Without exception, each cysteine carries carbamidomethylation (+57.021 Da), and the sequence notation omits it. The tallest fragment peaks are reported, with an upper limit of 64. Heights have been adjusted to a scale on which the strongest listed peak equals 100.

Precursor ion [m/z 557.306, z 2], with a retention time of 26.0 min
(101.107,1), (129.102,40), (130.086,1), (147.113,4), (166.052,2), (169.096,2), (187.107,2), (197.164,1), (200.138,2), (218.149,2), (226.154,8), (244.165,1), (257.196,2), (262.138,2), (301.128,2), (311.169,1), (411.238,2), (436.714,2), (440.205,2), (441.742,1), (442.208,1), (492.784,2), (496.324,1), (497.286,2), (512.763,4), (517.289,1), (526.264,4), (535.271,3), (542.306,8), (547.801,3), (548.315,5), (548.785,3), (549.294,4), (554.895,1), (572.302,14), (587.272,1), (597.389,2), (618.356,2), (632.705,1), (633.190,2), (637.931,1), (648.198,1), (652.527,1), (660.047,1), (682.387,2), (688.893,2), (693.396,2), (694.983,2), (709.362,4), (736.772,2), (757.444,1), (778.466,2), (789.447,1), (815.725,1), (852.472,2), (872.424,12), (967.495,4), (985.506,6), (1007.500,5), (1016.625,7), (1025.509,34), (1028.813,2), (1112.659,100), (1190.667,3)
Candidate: KIYHPNVDK
Match confidence: 99%
Modified residues: none
Theoretical neutral mass: 1112.5978 Da
Measured neutral mass: 1112.597 Da
Stretches of unproven order: P5-V7
Matched peaks:
(101.107,1) (a1), (129.102,40) (y1-18), (130.086,1) (y1-17), (147.113,4) (y1), (166.052,2) (?), (169.096,2) (?), (187.107,2) (?), (197.164,1) (?), (200.138,2) (?), (218.149,2) (?), (226.154,8) (?), (244.165,1) (?), (257.196,2) (?), (262.138,2) (y2), (301.128,2) (?), (311.169,1) (?), (411.238,2) (?), (436.714,2) (y7^2+), (440.205,2) (?), (441.742,1) (?), (442.208,1) (?), (492.784,2) (?), (496.324,1) (?), (497.286,2) (?), (512.763,4) (?), (517.289,1) (?), (526.264,4) (?), (535.271,3) (?), (542.306,8) (b4), (547.801,3) (?), (548.315,5) (?), (548.785,3) (parent-17^2+), (549.294,4) (?), (554.895,1) (?), (572.302,14) (y5), (587.272,1) (?), (597.389,2) (?), (618.356,2) (?), (632.705,1) (?), (633.190,2) (?), (637.931,1) (?), (648.198,1) (?), (652.527,1) (?), (660.047,1) (?), (682.387,2) (?), (688.893,2) (?), (693.396,2) (?), (694.983,2) (?), (709.362,4) (y6), (736.772,2) (?), (757.444,1) (?), (778.466,2) (?), (789.447,1) (?), (815.725,1) (?), (852.472,2) (b7), (872.424,12) (y7), (967.495,4) (b8), (985.506,6) (y8), (1007.500,5) (?), (1016.625,7) (?), (1025.509,34) (?), (1028.813,2) (?), (1112.659,100) (?), (1190.667,3) (?)

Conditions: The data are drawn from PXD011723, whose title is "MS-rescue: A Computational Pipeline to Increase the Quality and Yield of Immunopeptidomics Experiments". Species of origin: Homo sapiens. Sample preparation did not include digestion with a protease. The instrument used was Orbitrap Fusion Lumos.